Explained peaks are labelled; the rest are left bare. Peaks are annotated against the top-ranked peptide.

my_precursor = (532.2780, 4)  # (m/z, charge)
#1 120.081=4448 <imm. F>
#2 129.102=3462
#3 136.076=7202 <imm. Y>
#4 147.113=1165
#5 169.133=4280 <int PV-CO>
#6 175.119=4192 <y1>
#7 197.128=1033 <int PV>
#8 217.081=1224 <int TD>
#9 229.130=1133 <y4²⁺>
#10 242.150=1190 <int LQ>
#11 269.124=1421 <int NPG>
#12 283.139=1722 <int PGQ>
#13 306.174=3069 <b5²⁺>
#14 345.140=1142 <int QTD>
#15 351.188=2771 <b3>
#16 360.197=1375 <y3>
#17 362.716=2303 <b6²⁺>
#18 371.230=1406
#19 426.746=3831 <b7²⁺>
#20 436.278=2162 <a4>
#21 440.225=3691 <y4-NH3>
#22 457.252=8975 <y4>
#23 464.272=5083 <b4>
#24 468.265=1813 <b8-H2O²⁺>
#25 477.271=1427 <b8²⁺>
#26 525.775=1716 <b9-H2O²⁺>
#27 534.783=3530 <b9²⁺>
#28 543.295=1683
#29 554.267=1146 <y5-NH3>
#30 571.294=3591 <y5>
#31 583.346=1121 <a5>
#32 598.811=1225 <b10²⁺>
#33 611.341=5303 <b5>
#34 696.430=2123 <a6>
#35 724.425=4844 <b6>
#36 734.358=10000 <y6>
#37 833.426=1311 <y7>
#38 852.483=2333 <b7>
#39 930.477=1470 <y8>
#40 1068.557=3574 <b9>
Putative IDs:
1. RGHIFLQTDQPVYNPGQR: high
Theoretical neutral mass: 2125.0817 Da | Bonds covered: 14 of 17 | Residues the ladder does not order: R1-H3, G16-Q17

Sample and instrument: The digesting enzyme was trypsin. Recorded on Q Exactive.